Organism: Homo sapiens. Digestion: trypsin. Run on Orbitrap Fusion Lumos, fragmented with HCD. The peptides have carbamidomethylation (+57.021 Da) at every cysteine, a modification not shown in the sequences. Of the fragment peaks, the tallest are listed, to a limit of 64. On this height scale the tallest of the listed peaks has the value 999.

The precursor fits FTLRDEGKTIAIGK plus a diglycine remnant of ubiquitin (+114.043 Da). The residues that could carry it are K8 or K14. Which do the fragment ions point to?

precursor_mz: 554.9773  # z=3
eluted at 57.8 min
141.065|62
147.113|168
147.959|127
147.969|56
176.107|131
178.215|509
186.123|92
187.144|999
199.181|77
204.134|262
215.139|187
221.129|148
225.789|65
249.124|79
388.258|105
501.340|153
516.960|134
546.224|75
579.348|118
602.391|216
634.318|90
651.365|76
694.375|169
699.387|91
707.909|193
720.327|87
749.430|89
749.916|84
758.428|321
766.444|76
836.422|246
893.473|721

Position of the modification: K8. Written out: FTLRDEGK(+114.04)TIAIGK. There is a fit between y1 at 147.113, y2 at 204.134 and y6 at 602.391 and K8, and none between y1 at 147.113, y2 at 204.134 and y6 at 602.391 and K14.

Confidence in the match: 99%
What each peak is:
147.113 y1
186.123 y2-H2O
204.134 y2
221.129 a2
249.124 b2
388.258 y4
501.340 y5
602.391 y6
651.365 y11(2+)
699.387 y12-NH3(2+)
707.909 y12(2+)
749.430 y13-H2O(2+)
749.916 b13-H2O(2+)
758.428 y13(2+)